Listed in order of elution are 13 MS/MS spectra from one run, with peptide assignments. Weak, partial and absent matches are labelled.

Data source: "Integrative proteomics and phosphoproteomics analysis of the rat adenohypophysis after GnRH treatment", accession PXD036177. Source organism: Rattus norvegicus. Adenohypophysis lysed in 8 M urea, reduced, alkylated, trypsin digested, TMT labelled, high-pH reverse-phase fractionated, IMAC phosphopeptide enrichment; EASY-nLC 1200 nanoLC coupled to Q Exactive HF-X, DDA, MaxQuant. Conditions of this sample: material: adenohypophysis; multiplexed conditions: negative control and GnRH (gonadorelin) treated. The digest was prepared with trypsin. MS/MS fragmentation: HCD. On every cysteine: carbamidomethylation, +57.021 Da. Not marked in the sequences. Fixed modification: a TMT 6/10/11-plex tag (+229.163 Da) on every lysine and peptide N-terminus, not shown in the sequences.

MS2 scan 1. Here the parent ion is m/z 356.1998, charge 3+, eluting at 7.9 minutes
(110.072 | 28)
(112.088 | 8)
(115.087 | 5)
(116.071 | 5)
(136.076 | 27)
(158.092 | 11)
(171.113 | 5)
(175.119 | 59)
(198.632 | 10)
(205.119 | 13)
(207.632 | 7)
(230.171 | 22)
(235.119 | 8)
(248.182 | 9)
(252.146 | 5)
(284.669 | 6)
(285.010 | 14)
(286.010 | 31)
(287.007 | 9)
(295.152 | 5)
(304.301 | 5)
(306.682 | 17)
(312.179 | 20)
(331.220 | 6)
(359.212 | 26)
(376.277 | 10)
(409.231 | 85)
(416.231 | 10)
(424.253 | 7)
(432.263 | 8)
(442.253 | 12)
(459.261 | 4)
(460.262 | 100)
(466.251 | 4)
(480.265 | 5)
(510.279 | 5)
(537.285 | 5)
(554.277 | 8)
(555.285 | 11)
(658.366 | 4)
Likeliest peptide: ETPTPHR (probable, 95%)
Monoisotopic mass: 1065.5770 Da; Explained intensity: 66%; Bonds covered: 6 of 6; Order taken from the database: none
Marked peaks: y_1 at 175.119, y_2 at 312.179, y_3 at 409.231, y_3++ at 205.119, y_4 at 510.279, b_1 at 359.212, b_2 at 460.262, b_4 at 658.366, y_1-NH3 at 158.092, y_2-NH3 at 295.152, b_2-H2O at 442.253, a_1 at 331.220, a_2 at 432.263, int(PH) at 235.119, immonium H at 110.072, immonium R-NH3 at 112.088, intact tag at 230.171

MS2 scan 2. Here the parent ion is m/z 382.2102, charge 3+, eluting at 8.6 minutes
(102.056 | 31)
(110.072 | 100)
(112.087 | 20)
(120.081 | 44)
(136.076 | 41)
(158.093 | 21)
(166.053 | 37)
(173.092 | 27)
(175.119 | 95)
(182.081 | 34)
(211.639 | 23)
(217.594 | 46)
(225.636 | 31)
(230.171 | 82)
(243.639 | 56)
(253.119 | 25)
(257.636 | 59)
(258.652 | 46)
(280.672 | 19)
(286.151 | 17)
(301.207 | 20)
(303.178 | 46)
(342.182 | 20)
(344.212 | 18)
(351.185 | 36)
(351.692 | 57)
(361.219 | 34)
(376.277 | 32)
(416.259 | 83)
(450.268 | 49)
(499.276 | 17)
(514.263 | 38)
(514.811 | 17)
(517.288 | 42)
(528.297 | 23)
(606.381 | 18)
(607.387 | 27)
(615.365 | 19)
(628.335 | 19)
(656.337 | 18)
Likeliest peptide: unidentified

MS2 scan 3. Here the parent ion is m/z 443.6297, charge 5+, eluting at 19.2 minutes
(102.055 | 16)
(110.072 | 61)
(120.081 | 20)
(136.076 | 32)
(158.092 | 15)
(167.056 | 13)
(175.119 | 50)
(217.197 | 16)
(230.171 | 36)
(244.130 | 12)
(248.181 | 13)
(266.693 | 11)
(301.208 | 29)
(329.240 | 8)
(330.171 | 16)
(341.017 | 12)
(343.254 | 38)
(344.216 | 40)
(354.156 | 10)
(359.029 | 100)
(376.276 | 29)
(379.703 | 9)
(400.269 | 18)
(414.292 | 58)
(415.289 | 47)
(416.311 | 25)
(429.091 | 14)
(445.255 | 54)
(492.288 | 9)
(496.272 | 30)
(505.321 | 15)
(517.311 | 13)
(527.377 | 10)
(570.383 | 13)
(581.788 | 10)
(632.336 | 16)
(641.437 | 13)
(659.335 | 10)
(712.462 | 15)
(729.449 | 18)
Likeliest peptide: ALLDGESHHAAGGHDTALGR (probable, 85%)
Monoisotopic mass: 2213.1140 Da; Explained intensity: 32%; Bonds covered: 7 of 19; Order taken from the database: D4-H8, H9-H14, T16-G19
Marked peaks: y_1 at 175.119, y_5 at 517.311, y_6 at 632.336, y_12++ at 581.788, b_1 at 301.208, b_2 at 414.292, b_3 at 527.377, y_1-NH3 at 158.092, immonium E at 102.055, immonium H at 110.072, intact tag at 230.171

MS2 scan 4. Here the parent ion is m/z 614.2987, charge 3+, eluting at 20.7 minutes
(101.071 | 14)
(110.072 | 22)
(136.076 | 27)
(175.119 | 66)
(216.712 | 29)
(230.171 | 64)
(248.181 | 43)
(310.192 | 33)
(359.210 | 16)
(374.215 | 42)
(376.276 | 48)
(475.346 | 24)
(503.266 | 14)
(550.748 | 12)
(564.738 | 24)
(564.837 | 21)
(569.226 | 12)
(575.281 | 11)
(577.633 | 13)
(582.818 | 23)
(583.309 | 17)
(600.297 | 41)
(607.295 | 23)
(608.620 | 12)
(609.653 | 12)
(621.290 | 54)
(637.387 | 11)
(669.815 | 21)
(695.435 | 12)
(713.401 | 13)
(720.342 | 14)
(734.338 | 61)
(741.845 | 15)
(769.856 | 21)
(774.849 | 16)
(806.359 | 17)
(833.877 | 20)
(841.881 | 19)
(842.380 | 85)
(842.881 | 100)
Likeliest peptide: unassigned

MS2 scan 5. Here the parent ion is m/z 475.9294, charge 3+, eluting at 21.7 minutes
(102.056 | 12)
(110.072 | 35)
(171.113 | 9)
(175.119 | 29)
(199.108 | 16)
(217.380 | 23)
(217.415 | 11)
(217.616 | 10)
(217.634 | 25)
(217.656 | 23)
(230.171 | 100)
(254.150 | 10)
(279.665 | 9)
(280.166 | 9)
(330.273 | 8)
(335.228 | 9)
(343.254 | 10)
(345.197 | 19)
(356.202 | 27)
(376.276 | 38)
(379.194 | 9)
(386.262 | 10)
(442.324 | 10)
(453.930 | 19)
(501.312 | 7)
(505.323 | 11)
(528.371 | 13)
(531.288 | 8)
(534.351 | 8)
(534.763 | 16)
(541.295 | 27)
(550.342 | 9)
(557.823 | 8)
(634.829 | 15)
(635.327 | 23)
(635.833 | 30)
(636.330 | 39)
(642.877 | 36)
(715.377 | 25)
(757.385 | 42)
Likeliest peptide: unknown

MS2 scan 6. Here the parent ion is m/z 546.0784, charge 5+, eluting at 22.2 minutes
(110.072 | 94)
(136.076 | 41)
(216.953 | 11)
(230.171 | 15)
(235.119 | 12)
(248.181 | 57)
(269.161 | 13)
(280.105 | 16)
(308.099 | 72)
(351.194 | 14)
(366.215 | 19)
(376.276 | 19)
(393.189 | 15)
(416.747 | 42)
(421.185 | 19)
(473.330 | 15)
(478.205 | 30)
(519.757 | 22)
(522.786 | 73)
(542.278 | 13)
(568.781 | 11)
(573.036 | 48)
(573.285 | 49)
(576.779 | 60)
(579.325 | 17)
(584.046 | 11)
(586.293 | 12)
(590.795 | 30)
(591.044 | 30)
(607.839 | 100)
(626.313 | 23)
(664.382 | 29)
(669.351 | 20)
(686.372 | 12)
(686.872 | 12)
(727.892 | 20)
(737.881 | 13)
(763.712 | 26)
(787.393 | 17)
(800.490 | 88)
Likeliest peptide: unknown

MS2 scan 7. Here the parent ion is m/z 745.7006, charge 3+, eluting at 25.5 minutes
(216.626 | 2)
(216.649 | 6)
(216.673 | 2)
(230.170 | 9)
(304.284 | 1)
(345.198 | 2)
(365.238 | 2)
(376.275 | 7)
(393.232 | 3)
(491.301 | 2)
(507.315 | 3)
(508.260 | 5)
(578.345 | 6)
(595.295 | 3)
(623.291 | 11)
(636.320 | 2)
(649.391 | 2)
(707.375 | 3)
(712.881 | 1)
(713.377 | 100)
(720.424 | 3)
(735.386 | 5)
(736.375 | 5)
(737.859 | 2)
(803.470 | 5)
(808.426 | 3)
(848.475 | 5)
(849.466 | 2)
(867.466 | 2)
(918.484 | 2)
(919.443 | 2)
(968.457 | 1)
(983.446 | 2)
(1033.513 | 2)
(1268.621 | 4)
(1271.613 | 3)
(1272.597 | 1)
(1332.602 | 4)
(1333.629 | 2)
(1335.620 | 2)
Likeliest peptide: no peptide assigned

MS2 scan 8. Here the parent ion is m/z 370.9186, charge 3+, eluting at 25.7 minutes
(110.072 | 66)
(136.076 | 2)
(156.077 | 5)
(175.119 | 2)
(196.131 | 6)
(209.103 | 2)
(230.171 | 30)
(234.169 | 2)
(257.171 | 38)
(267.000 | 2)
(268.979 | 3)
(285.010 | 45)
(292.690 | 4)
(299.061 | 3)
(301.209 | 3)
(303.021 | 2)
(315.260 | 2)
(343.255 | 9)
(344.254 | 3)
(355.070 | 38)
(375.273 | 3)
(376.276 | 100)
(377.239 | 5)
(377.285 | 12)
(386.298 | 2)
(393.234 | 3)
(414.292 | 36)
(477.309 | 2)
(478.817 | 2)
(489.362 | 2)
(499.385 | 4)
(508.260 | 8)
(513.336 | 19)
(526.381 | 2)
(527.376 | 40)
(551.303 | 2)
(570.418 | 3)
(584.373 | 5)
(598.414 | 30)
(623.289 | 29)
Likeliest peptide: none found

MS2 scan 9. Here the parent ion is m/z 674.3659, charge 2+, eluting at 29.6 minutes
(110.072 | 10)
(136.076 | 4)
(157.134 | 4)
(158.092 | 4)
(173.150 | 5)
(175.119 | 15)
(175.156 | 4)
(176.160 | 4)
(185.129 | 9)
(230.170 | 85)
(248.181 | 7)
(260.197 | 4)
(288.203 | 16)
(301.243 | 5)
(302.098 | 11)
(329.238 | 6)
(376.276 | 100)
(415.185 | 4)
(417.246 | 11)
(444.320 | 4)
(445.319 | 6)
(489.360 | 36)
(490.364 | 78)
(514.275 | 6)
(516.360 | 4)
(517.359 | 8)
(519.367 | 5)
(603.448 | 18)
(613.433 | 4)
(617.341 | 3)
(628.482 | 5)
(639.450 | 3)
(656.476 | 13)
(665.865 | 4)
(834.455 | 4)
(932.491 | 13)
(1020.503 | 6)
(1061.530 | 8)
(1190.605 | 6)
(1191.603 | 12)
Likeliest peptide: LSFQEPGGQR (possible, 50%)
Marked peaks: y_1 at 175.119, y_5 at 514.275, b_5 at 834.455, y_1-NH3 at 158.092, intact tag at 230.170

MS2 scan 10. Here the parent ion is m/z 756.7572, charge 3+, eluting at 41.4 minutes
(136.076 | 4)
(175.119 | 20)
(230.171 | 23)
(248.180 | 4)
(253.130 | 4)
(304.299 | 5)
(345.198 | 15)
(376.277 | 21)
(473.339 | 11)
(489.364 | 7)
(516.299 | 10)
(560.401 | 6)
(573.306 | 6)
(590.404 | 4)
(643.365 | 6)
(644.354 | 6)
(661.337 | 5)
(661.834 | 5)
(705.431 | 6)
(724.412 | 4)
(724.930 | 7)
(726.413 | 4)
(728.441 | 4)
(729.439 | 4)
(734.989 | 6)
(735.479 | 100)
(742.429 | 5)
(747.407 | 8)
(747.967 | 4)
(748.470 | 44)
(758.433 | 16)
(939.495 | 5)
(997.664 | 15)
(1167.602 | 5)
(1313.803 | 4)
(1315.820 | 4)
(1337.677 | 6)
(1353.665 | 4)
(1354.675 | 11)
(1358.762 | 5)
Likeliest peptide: ASGPLSPPTGPPSPVPTGPAVR (possible, 60%)
Marked peaks: y_1 at 175.119, b_6 at 742.429, b_6-H2O at 724.412, intact tag at 230.171

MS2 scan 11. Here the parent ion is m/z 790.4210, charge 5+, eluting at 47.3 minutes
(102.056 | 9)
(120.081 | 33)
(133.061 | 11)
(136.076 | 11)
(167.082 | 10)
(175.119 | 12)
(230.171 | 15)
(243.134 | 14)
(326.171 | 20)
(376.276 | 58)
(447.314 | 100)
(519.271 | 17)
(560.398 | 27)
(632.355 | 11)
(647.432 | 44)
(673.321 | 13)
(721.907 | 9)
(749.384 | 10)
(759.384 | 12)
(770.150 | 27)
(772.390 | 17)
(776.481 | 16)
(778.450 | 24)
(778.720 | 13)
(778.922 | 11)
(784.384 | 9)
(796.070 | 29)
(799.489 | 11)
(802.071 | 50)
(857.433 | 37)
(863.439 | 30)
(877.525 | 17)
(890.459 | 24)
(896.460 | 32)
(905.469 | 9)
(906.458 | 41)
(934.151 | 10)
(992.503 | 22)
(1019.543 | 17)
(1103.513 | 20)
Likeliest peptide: KIHSMCPDCPHPVDLSAPSVLEAATESLAK (probable, 90%)
Monoisotopic mass: 3947.0564 Da; Explained intensity: 48%; Bonds covered: 11 of 29; From protein: Fetuin-B (Fetub, Q9QX79); Taxon: Rattus norvegicus; Order taken from the database: K1-L15, S16-A17, P18-S19, E22-A24
Marked peaks: y_1 at 376.276, y_2 at 447.314, y_3 at 560.398, y_4 at 647.432, y_5 at 776.481, y_6 at 877.525, b_15+++ at 749.384, b_17+++ at 802.071, b_19+++ at 863.439, b_20+++ at 896.460, b_21+++ at 934.151, int(LE) at 243.134, immonium E at 102.056, intact tag at 230.171

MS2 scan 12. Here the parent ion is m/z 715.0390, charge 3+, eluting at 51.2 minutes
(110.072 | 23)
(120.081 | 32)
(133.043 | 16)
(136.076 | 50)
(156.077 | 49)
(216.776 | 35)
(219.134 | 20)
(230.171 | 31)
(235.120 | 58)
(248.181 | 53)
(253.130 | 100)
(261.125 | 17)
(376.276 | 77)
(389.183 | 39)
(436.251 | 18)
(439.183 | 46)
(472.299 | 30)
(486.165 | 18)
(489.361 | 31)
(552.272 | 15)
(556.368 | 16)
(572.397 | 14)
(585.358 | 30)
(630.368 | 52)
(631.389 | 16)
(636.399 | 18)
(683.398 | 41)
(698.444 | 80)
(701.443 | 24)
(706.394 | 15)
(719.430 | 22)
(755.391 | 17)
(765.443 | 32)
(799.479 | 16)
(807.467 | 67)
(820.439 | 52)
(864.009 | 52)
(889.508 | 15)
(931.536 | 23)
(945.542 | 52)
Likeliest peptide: none found

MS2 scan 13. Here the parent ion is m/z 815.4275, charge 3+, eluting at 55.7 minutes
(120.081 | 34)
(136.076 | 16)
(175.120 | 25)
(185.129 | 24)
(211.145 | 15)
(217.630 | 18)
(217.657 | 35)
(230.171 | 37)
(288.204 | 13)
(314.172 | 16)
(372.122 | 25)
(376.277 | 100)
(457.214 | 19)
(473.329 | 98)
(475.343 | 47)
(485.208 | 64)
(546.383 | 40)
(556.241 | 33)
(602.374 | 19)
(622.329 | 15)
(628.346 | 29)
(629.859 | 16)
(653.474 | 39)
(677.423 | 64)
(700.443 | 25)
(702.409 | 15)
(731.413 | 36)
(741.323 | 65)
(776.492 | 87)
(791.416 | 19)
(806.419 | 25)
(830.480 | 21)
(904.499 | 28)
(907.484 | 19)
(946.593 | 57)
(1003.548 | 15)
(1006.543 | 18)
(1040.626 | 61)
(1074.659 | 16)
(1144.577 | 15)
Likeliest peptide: unknown